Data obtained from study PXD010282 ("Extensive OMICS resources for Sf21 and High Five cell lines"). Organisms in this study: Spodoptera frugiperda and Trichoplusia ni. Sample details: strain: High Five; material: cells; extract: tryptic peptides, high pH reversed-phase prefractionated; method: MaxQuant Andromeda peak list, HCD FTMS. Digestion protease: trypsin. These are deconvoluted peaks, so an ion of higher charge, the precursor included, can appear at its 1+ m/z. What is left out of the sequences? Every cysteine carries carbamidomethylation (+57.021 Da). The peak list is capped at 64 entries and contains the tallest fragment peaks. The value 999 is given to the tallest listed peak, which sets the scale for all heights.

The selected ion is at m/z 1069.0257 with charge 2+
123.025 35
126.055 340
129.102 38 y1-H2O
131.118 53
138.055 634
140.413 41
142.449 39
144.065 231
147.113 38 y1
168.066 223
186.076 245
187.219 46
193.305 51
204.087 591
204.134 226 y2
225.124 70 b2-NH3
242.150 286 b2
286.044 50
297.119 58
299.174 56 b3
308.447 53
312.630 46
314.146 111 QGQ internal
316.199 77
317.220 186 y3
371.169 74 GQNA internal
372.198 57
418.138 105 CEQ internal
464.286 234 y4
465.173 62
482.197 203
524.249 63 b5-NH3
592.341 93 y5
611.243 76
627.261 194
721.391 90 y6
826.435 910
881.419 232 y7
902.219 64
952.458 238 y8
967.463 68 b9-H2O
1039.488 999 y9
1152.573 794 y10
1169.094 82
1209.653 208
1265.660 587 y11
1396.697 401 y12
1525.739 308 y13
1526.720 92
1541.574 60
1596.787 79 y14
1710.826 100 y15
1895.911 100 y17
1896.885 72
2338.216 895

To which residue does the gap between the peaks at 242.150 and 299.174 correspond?
The residue matching the gap of 57.024 is glycine (G), residue mass 57.021.

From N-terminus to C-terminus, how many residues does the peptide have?
It contains 19 residues.

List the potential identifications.
IQGQNAEMLLSACEQFLGK 99%

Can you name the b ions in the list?
b2 and b3.

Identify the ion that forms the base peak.
At m/z 1039.488: y9, corresponding to the last 9 residues (SACEQFLGK), charge 1+.

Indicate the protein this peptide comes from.
Flotillin-1 isoform X1 (LOC118265191, A0A9R0CYI4, Spodoptera frugiperda), residues 76 to 94 (other genes whose proteins hold it: 2).

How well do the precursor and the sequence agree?
The m/z should be 1069.0245 in theory, so the error is +1.2 ppm.